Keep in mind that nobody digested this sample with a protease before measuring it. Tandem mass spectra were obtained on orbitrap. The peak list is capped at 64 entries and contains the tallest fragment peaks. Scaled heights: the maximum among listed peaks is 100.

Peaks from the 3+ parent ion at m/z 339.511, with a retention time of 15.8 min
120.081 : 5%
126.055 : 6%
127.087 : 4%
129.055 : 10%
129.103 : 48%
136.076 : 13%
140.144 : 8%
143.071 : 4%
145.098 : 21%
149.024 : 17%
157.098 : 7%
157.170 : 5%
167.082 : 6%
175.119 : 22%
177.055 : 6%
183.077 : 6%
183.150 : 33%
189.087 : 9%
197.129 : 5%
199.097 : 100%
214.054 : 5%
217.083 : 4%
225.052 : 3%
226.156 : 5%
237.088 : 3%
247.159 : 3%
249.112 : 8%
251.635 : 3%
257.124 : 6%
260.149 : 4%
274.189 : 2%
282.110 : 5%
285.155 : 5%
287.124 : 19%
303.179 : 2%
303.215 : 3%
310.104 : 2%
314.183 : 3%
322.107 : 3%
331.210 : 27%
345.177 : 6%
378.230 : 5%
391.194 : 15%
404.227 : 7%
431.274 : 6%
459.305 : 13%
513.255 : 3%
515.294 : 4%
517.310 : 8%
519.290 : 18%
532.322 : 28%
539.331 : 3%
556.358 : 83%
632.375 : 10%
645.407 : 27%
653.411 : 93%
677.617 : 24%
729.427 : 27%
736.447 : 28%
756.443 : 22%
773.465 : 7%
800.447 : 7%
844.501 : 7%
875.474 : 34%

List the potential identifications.
DTM[Oxidation]PPKGVR
Confidence: very high
Other possibilities: none

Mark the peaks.
175.12 y1
274.19 y2
331.21 y3
459.31 y4
556.36 y5
653.41 y6
800.45 y7
217.08 b2
314.18 y3-NH3
539.33 y5-NH3
736.45 y7-CH4SO
189.09 a2